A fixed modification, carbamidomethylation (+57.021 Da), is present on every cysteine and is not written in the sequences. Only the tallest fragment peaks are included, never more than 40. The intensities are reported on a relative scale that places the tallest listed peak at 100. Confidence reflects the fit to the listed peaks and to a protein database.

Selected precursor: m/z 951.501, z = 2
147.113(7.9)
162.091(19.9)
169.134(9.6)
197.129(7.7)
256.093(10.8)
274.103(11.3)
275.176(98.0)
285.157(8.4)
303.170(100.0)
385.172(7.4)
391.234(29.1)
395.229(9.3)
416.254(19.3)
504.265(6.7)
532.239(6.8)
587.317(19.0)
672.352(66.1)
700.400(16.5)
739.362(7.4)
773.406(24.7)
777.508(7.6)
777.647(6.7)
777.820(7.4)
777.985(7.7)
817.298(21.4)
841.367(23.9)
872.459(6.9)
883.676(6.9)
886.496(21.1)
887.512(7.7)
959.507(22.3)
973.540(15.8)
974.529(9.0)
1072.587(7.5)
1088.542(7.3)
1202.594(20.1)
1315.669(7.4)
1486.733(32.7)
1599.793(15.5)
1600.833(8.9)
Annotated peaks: 303.17 b2+ | 275.18 a2+ | 672.35 y6+ | 1486.73 y14+ | 773.41 y7+ | 959.51 y9+ | 1202.59 y11+ | 416.25 b3+ | 587.32 b5+ | 700.40 b6+ | 1599.79 y15+ | 285.16 b2-H2O+ | 147.11 y1+ | 385.17 internal TPAD | 1315.67 y12+ | 1088.54 y10+ | 872.46 y8+ | 504.27 y4+
Proposed sequence: [+26.0157]-LYIGNLNESVTPADLEK (probable, 85%)
Mods: an acetaldehyde adduct on the N-terminus; Calculated mass: 1900.9782 Da; Explained intensity: 65%; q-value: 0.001; Neutral mass: 1900.987 Da

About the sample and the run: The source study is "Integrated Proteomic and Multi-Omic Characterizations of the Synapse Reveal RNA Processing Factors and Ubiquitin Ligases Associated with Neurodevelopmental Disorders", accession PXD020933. Organisms in this study: Homo sapiens and Mus musculus. Recorded for this sample: strain: hiPSC-derived induced neurons; material: induced neurons; time: 3 weeks; extract: postsynaptic density fraction. The digestion used trypsin. MS/MS on Q Exactive, fragmentation by HCD.